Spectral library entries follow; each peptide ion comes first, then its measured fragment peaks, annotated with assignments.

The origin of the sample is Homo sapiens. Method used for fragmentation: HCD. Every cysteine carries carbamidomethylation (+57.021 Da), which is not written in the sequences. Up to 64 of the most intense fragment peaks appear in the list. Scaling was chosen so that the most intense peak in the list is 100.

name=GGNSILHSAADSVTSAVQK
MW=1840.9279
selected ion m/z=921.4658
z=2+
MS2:
  129.10 = 13% [y1-18]
  147.11 = 7% [y1]
  154.03 = 8%
  170.07 = 7%
  183.31 = 8%
  240.14 = 12%
  257.16 = 15% [y2-18]
  258.14 = 39% [y2-17]
  275.17 = 49% [y2]
  294.95 = 22%
  308.97 = 14%
  316.12 = 13% [b4]
  342.43 = 10%
  374.24 = 19% [y3]
  387.84 = 10%
  404.32 = 23%
  411.19 = 12% [b5-18]
  445.27 = 13% [y4]
  447.25 = 39%
  524.28 = 13% [b6-18]
  633.36 = 19% [y6]
  641.82 = 14% [y13-18(2+)]
  650.83 = 13% [y13(2+)]
  651.35 = 17% [a7]
  679.35 = 54% [b7]
  680.35 = 15%
  690.34 = 14% [b15-18(2+)]
  707.36 = 15%
  745.48 = 13%
  766.38 = 21% [b8]
  819.44 = 24%
  820.46 = 16%
  908.47 = 14%
  909.45 = 17%
  912.45 = 39% [precursor-18(2+)]
  912.95 = 62% [precursor-17(2+)]
  913.47 = 41%
  1005.52 = 24% [y10]
  1163.58 = 100% [y12]
  1300.64 = 52% [y13]
  1413.73 = 22% [y14]
$$$$
Match confidence: 99%

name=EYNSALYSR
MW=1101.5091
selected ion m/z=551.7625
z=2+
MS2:
  110.07 = 5%
  120.08 = 4%
  129.10 = 11%
  130.09 = 3%
  136.07 = 2%
  136.08 = 53% [imm(Y)]
  147.11 = 5%
  156.08 = 3%
  157.06 = 2%
  158.09 = 6% [y1-17]
  159.08 = 2% [int SA]
  174.09 = 6% [int NS-28]
  175.12 = 26% [y1]
  184.07 = 5% [int NS-18]
  197.07 = 3%
  202.08 = 16% [int NS]
  220.10 = 7%
  228.10 = 5%
  237.12 = 3%
  245.12 = 12% [y2-17]
  247.11 = 71%
  249.16 = 6%
  256.09 = 2%
  262.15 = 30% [y2]
  265.12 = 79% [a2]
  272.16 = 2% [int SAL]
  273.12 = 10% [int NSA]
  275.10 = 22% [b2-18]
  278.11 = 2% [int YN]
  293.11 = 10% [b2]
  301.19 = 8%
  344.12 = 5%
  355.21 = 3%
  374.19 = 5%
  386.20 = 3% [int NSAL]
  389.15 = 25% [b3-18]
  391.16 = 5%
  396.71 = 2% [y7-18(2+)]
  407.16 = 2% [b3]
  407.20 = 2% [y3-18]
  408.19 = 12% [y3-17]
  425.21 = 82% [y3]
  431.16 = 4%
  448.18 = 2%
  458.17 = 48%
  476.18 = 13% [b4-18]
  484.18 = 6%
  501.21 = 2%
  502.20 = 16%
  512.18 = 3%
  521.28 = 3% [y4-17]
  529.20 = 12%
  530.20 = 6%
  538.30 = 100% [y4]
  609.34 = 68% [y5]
  619.32 = 2%
  678.35 = 7% [y6-18]
  696.37 = 71% [y6]
  706.35 = 2%
  763.34 = 2%
  792.40 = 10% [y7-18]
  793.39 = 20% [y7-17]
  810.41 = 93% [y7]
  973.48 = 4% [y8]
$$$$
Match confidence: 99%

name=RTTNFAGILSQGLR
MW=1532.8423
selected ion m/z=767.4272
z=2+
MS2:
  110.04 = 4%
  110.07 = 3%
  113.06 = 2%
  117.09 = 3%
  120.08 = 19% [imm(F)]
  123.01 = 3%
  129.10 = 4%
  131.07 = 3%
  133.09 = 29%
  136.08 = 2%
  158.09 = 3% [y1-17]
  160.04 = 3%
  161.32 = 2%
  165.09 = 3%
  175.10 = 2%
  175.12 = 10% [y1]
  177.11 = 17%
  178.05 = 2%
  210.03 = 4%
  212.20 = 36%
  234.12 = 4%
  235.12 = 2%
  237.22 = 3%
  255.23 = 2%
  257.30 = 2%
  273.12 = 3% [int SQG]
  276.13 = 2% [int FAG]
  314.19 = 4%
  315.26 = 2%
  318.05 = 3%
  331.20 = 16%
  337.25 = 11%
  341.19 = 37% [b3-18]
  345.22 = 13% [y3]
  356.10 = 20%
  359.20 = 11% [b3]
  377.24 = 17%
  399.22 = 3%
  429.21 = 7%
  455.23 = 57% [b4-18]
  473.24 = 58% [b4]
  480.37 = 2%
  543.29 = 2% [y5-17]
  549.22 = 2%
  560.32 = 47% [y5]
  575.29 = 12%
  592.32 = 29% [a5]
  620.31 = 39% [b5]
  646.32 = 3%
  656.37 = 3% [y6-17]
  673.40 = 64% [y6]
  691.35 = 24% [b6]
  731.35 = 3% [b7-17]
  748.37 = 24% [b7]
  756.15 = 2%
  758.92 = 4% [precursor-17(2+)]
  761.68 = 2%
  786.49 = 17% [y7]
  843.51 = 100% [y8]
  861.45 = 3% [b8]
  914.54 = 54% [y9]
  1061.60 = 10% [y10]
  1240.84 = 3%
$$$$
Match confidence: 99%